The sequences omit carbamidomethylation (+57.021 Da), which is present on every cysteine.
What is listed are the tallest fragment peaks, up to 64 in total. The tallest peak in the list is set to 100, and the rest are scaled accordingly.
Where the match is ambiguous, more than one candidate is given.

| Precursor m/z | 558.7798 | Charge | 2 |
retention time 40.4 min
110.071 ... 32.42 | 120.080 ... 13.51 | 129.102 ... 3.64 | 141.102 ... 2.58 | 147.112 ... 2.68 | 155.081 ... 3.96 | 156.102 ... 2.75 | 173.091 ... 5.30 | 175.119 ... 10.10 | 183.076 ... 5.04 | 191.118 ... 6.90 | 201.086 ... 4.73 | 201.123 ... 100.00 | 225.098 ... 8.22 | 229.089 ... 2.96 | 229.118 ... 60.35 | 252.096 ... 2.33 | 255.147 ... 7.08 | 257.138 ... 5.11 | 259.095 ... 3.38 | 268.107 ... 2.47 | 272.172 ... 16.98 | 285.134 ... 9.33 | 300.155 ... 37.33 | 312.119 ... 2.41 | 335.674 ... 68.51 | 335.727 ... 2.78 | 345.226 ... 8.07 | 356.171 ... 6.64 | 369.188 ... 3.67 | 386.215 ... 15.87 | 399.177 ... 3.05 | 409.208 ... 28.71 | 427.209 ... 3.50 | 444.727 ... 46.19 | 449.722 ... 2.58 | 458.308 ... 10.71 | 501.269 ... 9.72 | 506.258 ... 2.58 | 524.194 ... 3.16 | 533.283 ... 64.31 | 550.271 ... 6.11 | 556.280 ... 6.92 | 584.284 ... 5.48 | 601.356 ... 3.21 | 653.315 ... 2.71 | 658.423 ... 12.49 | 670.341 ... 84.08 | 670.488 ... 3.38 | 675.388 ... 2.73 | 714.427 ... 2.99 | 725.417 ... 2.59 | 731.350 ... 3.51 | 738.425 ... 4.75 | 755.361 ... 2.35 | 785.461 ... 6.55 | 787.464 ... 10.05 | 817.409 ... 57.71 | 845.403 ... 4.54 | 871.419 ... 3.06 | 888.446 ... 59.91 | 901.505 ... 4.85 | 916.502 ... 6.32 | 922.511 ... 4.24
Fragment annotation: y1+ +R at 175.119, y2+ +P at 272.172, y3+ +N at 386.215, y4+ +F at 533.283, y5+ +H at 670.341, y5++ at 335.674, y6+ +F at 817.409, y6++ at 409.208, y7+ +A at 888.446, y7++ at 444.727, y8++ +I at 501.269, b2+ +DI at 229.118, b3+ +A at 300.155, b5+ +FH at 584.284, b6+ +F at 731.350, y2-NH3+ at 255.147, y3-NH3+ at 369.188, y5-NH3+ at 653.315, y7-NH3+ at 871.419, a2+ at 201.123, precursor-NH3++ at 550.271, internal FH-CO at 257.138, internal FH at 285.134, internal AFH at 356.171, internal HFN at 399.177, Imm-H at 110.071, Imm-F at 120.080
First choice: DIAFHFNPR, firm, 99%
PTMs: none
Chemical formula: C52H73N15O13
Precursor error: -5.5 ppm
Share of listed intensity explained: 82%
Peptide ends: one end was not made by the enzyme
Order not shown by the fragments: none

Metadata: The sample was sourced from Rattus norvegicus. Conditions of this sample: material: decellularized polycaprolactone fiber reinforced biotube. Protein cleavage by trypsin. Peptides were fragmented with HCD and the spectra were recorded on Orbitrap Fusion.